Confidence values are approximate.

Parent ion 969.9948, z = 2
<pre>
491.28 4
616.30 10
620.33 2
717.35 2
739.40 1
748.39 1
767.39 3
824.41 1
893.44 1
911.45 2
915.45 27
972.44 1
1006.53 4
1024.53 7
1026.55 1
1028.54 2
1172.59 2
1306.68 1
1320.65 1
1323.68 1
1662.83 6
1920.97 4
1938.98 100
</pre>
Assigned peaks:
* 616.30 = y5
* 717.35 = y6
* 915.45 = y8
* 1028.54 = y9
* 1172.59 = y11
* 1662.83 = y14
* 491.28 = b3
* 620.33 = b4
* 767.39 = b5
* 824.41 = b6
* 911.45 = b7
* 1024.53 = b8
* 1323.68 = b11
* 893.44 = b7-H2O
* 1006.53 = b8-H2O
* 739.40 = a5
* 1938.98 = precursor
ID: YIK(hib)EFGSLPTTPSEQR
Est. probability: 90%
Other possibilities: none found
Modifications: hydroxyisobutyrylation on K3
Theoretical neutral mass: 1937.9735 Da
Error: +0.8 ppm
Matched intensity: 95%
Bonds covered: 9 of 15
Taxon: Mus musculus
Neutral mass: 1937.975 Da
Order not fixed by the main ion series: Y1-I2, P9-T10, P12-R16

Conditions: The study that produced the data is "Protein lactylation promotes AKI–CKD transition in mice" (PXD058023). The sample was prepared from Mus musculus. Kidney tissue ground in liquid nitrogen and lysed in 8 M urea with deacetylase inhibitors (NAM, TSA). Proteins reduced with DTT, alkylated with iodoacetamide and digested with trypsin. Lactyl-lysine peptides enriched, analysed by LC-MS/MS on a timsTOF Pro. The sample: material: kidney. The digesting enzyme was trypsin. Note that the instrument was timsTOF Pro. Peaks come from MaxQuant's processed lists, in which most multiply charged fragments are given as 1+.